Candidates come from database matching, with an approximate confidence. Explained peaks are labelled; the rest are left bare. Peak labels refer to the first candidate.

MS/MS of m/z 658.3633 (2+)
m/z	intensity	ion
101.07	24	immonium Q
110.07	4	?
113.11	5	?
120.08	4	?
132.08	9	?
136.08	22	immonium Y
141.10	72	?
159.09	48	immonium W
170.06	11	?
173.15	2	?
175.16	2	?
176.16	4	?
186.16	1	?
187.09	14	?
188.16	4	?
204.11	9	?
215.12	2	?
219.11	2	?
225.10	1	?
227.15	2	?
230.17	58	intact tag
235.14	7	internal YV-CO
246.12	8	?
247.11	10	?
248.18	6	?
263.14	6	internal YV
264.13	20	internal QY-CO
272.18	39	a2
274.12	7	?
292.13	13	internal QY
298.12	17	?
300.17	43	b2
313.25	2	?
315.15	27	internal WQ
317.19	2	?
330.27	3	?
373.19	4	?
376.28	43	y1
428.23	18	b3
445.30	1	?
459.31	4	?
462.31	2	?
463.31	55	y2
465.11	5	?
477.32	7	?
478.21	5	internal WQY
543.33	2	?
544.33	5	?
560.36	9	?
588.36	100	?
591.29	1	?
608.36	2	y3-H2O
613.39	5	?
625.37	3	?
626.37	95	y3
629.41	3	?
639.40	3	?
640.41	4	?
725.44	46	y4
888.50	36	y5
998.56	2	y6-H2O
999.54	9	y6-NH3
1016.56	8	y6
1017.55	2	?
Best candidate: IWQYVYSK[+229.1629] (99%)
Modified residues: a TMT 6/10/11-plex tag on K8
Chemical formula: C62[13C]4H95N12[15N]O15
Mass error: -4.2 ppm
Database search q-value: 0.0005
Observed mass: 1314.712 Da

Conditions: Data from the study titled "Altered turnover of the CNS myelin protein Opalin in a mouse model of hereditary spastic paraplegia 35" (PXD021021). Taxon: Mus musculus. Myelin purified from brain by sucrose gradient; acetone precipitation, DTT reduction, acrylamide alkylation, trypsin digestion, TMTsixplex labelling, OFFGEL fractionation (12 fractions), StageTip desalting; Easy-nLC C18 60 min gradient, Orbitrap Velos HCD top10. The sample: material: brain myelin; mixed conditions: wild type and FA2H knockout at 6, 13 and 17 months. Digestion protease: trypsin. Acquisition was done on LTQ Orbitrap Velos. The peak lists were processed by MaxQuant, which moves fragments of known charge to their 1+ m/z.